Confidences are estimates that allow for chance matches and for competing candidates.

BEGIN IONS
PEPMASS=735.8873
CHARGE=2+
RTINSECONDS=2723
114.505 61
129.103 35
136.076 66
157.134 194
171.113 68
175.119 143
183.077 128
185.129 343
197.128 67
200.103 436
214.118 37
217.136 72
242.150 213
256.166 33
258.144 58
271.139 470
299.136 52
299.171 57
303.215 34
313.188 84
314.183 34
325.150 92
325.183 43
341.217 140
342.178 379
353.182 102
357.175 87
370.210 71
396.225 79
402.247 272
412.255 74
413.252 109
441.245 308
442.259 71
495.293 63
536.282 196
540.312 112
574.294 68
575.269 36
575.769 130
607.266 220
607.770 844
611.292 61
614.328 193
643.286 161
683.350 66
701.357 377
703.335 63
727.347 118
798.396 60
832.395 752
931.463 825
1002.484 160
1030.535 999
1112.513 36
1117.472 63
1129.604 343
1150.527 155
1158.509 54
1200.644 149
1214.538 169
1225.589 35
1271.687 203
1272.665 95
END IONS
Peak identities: 175.12 = y1+, 402.25 = y4+, 614.33 = y6+, 701.36 = y7+, 832.40 = y8+, 931.46 = y9+, 1030.54 = y10+, 1129.60 = y11+, 1200.64 = y12+, 1271.69 = y13+, 200.10 = b2+, 271.14 = b3+, 342.18 = b4+, 441.25 = b5+, 540.31 = b6+, 683.35 = y7-H2O+, 183.08 = b2-NH3+, 325.15 = b4-NH3+, 314.18 = a4+, 413.25 = a5+, 171.11 = int. AV, 242.15 = int. AAV, 341.22 = int. AAVV, 370.21 = int. QAAV
Best candidate: AQAAVVVMSPDGAVR
Confidence: almost certain, 99%
Not ruled out: none
Precursor mass error: -4.1 ppm | Share of listed intensity explained: 61% | From protein: peptidoglycan glycosyltransferase (Pden_2033, A1B3N1) | Residues: 387-401 | Measured neutral mass: 1469.760 Da | Residues whose order the peaks leave open: A1-Q2, P10-D11, G12-V14

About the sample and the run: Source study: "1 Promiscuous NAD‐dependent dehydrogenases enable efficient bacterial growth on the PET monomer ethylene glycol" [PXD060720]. The sample under study is from Paracoccus denitrificans SD1. The protease here was trypsin. The mass spectrometer used was Orbitrap Exploris 480, with HCD as the fragmentation method.